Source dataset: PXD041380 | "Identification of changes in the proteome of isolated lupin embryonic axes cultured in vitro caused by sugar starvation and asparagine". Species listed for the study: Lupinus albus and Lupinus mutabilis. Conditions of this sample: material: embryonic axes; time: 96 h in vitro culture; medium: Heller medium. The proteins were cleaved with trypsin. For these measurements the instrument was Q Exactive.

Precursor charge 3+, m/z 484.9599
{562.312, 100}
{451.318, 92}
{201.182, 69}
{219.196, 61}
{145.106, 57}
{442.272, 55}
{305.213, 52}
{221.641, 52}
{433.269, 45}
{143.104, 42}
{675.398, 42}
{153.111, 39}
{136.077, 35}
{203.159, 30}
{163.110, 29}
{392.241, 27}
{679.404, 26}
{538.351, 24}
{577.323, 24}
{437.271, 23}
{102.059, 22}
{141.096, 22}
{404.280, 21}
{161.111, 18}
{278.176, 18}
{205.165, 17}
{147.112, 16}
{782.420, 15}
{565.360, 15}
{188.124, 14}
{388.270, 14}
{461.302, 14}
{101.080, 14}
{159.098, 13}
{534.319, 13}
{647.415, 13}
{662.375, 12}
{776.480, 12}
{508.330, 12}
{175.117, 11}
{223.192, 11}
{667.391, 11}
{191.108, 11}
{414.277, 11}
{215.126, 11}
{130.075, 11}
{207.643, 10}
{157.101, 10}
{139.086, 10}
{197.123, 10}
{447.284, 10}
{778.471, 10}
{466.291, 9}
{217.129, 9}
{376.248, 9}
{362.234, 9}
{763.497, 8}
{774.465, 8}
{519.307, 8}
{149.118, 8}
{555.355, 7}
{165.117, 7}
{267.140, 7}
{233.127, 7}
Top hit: (+304.21)-QEIVNNK(+304.21)
Estimated probability: 99%
Chemical formula: C49[13C]14H109N17[15N]2O19
Calculated mass: 1451.8558 Da
Share of listed intensity explained: 29%
Backbone bonds with an ion: 6 of 6
Order taken from the database: none
Peak assignments:
mz,ion
305.21,whole tag
433.27,b(1)
451.32,y(1)
534.32,a(2)
562.31,b(2)
565.36,y(2)
662.38,y(3)-NH3
675.40,b(3)
679.40,y(3)
774.47,b(4)
778.47,y(4)